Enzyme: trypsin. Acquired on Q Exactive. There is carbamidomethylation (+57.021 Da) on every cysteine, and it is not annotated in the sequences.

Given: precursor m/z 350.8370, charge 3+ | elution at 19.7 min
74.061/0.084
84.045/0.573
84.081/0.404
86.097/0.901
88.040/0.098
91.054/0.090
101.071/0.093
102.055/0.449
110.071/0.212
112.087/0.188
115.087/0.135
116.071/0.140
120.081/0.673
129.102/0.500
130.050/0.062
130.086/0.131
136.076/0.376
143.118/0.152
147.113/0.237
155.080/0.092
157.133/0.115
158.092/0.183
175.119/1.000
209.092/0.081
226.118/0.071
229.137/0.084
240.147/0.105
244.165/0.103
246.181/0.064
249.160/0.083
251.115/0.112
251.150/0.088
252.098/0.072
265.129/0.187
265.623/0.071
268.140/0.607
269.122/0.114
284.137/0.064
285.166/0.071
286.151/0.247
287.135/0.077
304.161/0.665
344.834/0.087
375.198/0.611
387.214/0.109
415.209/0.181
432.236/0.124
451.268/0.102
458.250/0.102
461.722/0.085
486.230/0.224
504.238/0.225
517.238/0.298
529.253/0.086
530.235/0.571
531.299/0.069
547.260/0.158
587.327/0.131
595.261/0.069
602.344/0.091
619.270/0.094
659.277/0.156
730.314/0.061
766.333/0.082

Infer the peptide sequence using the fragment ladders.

The uncharged mass of the precursor at m/z 350.8370 (3+) is 1049.489 Da.

y series, C-terminal residue first, counted from water plus a proton (19.018):
y1 175.119: +156.101 = R
y2 304.161: +129.042 = E
y3 375.198: +71.037 = A
y4 504.238: +129.040 = E
y5 619.270: +115.032 = D
y6 766.333: +147.063 = F
What is left from the last y ion to MH+: 284.16 = possibly Q + R (order not shown)

Take a proton (1.007) as the start and read the b series from the N-terminus:
b2 285.166: +284.159 = possibly Q + R (order not shown)
b3 432.236: +147.070 = F
b4 547.260: +115.024 = D

Reading, N- to C-terminus: [284.159 Da]FDEAER (unresolved stretches are given as masses).

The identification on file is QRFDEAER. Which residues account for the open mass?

284.159: QR, 284.160 by calculation
Peptide mass: 1049.489 Da (calculated).

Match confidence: near certain, 99%
Peak assignments: 84.05 = immonium E-H2O, 88.04 = immonium D, 101.07 = a1, 102.06 = immonium E, 112.09 = immonium R-NH3, 120.08 = immonium F, 158.09 = y1-NH3, 175.12 = y1, 265.13 = b4-H2O^2, 265.62 = b4-NH3^2, 268.14 = b2-NH3, 285.17 = b2, 286.15 = y2-H2O, 287.14 = y2-NH3, 304.16 = y2, 344.83 = precursor-H2O^3, 375.20 = y3, 415.21 = b3-NH3, 432.24 = b3, 461.72 = y7^2, 486.23 = y4-H2O, 504.24 = y4, 529.25 = b4-H2O, 530.24 = b4-NH3, 547.26 = b4, 619.27 = y5, 659.28 = b5-NH3, 730.31 = b6-NH3, 766.33 = y6